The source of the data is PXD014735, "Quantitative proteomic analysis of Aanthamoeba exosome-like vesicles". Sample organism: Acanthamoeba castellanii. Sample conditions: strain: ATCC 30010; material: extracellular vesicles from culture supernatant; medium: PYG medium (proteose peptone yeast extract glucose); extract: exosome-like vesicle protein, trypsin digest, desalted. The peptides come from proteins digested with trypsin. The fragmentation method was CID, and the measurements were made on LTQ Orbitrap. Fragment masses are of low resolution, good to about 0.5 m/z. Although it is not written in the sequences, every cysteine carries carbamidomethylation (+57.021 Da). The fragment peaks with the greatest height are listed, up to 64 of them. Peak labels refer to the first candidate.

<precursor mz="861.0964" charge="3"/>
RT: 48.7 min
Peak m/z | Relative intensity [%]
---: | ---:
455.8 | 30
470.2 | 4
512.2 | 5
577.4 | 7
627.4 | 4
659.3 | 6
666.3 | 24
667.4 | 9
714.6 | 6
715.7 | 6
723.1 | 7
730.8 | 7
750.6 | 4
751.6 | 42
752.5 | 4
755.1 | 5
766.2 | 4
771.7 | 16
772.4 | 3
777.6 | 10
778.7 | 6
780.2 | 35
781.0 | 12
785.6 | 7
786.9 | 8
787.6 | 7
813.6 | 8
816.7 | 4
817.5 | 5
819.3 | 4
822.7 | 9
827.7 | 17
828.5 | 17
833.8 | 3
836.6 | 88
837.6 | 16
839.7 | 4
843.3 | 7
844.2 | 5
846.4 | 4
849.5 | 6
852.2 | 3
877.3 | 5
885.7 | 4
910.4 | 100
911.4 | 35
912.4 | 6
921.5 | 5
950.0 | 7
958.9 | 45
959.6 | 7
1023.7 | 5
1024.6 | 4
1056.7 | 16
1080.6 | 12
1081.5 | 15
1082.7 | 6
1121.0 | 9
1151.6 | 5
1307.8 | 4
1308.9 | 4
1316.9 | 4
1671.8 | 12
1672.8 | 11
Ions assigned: y8 2+ 455.8 | y4 470.2 | b10 2+ 577.4 | b5 627.4 | y6 666.3 | y6 isotope 667.4 | y14 2+ 750.6 | b13 2+ 751.6 | b14 2+ 780.2 | y7 813.6 | b15-H2O 2+ 827.7 | b15 2+ 836.6 | b7 839.7 | y8 910.4 | y8 isotope 911.4 | b17 2+ 958.9 | y9 1023.7 | y9 isotope 1024.6 | b19 2+ 1056.7 | y10 1080.6 | b20 2+ 1121.0 | y11 1151.6 | b11 1316.9 | b15 1671.8 | b15 isotope 1672.8
Putative peptide: RLEVEVLNEAYNAGLPM[Oxidation]PVQHAD (99%)
Mods: oxidation on M17; Molecular formula: C112H177N31O37S; Bond coverage: 13 of 22; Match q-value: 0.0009; Protein's organism: Acanthamoeba castellanii; Precursor neutral mass: 2580.267 Da; Residues the ladder does not order: R1-E5, V6-L7, N8-E9, P18-V19, H21-D23